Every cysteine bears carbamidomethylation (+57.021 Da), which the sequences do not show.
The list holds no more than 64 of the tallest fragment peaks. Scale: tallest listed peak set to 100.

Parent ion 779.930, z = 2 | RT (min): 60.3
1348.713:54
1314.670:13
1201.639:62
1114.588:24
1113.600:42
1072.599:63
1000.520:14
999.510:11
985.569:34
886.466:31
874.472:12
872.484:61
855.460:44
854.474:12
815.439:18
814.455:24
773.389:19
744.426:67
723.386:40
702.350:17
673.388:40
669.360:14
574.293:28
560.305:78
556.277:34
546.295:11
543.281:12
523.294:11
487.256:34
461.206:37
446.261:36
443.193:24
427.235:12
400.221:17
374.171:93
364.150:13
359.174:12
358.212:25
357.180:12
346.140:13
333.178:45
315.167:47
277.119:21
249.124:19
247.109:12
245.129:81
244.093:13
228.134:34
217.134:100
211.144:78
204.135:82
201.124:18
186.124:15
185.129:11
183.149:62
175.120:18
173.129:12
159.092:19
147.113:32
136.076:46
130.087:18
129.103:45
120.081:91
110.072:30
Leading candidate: LPFESIQAINLEGK (99%)
Theoretical neutral mass: 1557.8403 Da; Matched intensity: 85%; Cleavages seen: 13 of 13
Annotated peaks:
ion	m/z
immonium F	120.08
y1-H2O	129.10
y1-NH3	130.09
y1	147.11
internal SI-CO	173.13
a2	183.15
internal AI	185.13
y2-H2O	186.12
internal SI	201.12
y2	204.14
b2	211.14
internal PF-CO	217.13
internal IN	228.13
internal PF	245.13
internal FE-CO	249.12
internal FE	277.12
y3-H2O	315.17
y3	333.18
internal FES-H2O	346.14
internal NLE	357.18
b3	358.21
internal FES	364.15
internal PFE	374.17
internal SIQA	400.22
y4	446.26
internal PFES	461.21
b4	487.26
y5-NH3	543.28
a5	546.30
b5-H2O	556.28
y5	560.31
b5	574.29
b6-H2O	669.36
y6	673.39
internal PFESIQ	702.35
y13++	723.39
y7	744.43
b7	815.44
y8-H2O	854.47
y8-NH3	855.46
y8	872.48
b8	886.47
y9	985.57
y10	1072.60
b10	1113.60
y11	1201.64
y12	1348.71

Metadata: The protease used was trypsin. Fragmentation by HCD.